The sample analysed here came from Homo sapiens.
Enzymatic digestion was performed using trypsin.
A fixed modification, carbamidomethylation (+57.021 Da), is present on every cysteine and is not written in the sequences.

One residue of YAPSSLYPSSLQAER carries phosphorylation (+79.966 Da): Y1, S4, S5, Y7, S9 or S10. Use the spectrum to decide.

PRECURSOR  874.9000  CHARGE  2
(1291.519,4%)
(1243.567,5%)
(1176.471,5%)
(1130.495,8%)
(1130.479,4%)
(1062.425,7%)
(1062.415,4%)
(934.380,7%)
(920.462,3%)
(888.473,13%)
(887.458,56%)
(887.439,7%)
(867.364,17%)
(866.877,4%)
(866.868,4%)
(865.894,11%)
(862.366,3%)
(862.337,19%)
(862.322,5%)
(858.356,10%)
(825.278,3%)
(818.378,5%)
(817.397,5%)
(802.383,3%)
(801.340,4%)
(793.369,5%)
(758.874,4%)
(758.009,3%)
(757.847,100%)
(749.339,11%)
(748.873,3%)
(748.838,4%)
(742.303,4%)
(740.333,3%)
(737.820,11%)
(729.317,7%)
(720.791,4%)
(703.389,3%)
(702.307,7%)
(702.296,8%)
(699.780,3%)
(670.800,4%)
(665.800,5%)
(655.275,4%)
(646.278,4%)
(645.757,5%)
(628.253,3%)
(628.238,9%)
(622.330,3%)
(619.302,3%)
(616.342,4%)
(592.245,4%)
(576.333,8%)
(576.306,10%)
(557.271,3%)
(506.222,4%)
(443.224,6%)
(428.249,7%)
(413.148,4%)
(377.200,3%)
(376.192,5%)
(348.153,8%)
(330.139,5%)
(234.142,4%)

Compatible with b_5 at 506.222, y_9 at 1130.495 and y_10 at 1243.567: Y7. Not compatible: S5. Y7, not S9, is consistent with b_7 at 862.337 and y_8 at 887.458. Evidence: y_11^2 at 665.800, y_9 at 1130.495 and y_10 at 1243.567. Fits Y7. Does not fit S4. site: Y7 | peptide: YAPSSLY(ph)PSSLQAER.

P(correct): 99%
Labelled peaks: 757.85 is y_13^2, 887.46 is y_8, 862.34 is b_7, 749.34 is y_13-NH3^2, 865.89 is p-H2O^2, 628.24 is int. PSSLY(ph), 1130.50 is y_9, 1243.57 is y_10, 665.80 is y_11^2, 793.37 is y_14^2, 616.34 is y_5, 748.84 is y_13-H2O^2, 506.22 is b_5, 619.30 is b_6